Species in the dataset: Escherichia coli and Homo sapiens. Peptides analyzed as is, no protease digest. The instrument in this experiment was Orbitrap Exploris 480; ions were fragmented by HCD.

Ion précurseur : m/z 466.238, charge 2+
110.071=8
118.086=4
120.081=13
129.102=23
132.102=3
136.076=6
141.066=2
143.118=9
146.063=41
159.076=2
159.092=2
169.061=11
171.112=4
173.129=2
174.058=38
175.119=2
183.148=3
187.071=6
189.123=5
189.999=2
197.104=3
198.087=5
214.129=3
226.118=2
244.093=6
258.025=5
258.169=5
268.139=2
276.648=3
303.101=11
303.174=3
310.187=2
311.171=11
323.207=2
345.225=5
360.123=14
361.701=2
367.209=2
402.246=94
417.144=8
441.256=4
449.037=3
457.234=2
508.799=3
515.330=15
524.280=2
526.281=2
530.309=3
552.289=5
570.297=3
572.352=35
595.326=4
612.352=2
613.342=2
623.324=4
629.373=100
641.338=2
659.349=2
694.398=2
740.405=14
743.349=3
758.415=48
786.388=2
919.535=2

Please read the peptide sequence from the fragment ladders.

Precursor m/z 466.238 at 2+ works out to 930.461 Da neutral mass.

Stepping through the y ions from the C-terminus, beginning from water plus a proton (19.018):
y1 118.086: +99.068 = V
y2 189.123: +71.037 = A
y3 345.225: +156.102 = R
y4 402.246: +57.021 = G
y5 515.330: +113.084 = L/I
y6 572.352: +57.022 = G
y7 629.373: +57.021 = G
y8 758.415: +129.042 = E
Gap from the last y ion to MH+: 173.05 = M with the terminal +42.01

b ions read from the N-terminal end; the starting point is a proton (1.007):
b1 174.058: +173.051 = M with the terminal +42.01
b2 303.101: +129.043 = E
b3 360.123: +57.022 = G
b4 417.144: +57.021 = G
b? 743.349: +326.205 = a gap of unknown composition
The gap from the last b ion to the whole peptide (MH+, less water) is 170.11, which corresponds to a gap, perhaps A + V, or G + L/I

Matched to (ac)-MEGGLGRAV, 930.459 Da calc. Caveat: nothing in these steps tells L from I.

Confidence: secure
Annotated peaks: 118.086 [y1], 146.063 [a1], 159.076 [int EG-CO], 169.061 [int EG-H2O], 171.112 [y2-H2O], 174.058 [b1], 187.071 [int EG], 189.123 [y2], 214.129 [int GR], 244.093 [int EGG], 258.169 [y5++], 303.101 [b2], 345.225 [y3], 360.123 [b3], 402.246 [y4], 417.144 [b4], 457.234 [p-H2O++], 515.330 [y5], 572.352 [y6], 612.352 [y7-NH3], 629.373 [y7], 740.405 [y8-H2O], 743.349 [b7], 758.415 [y8]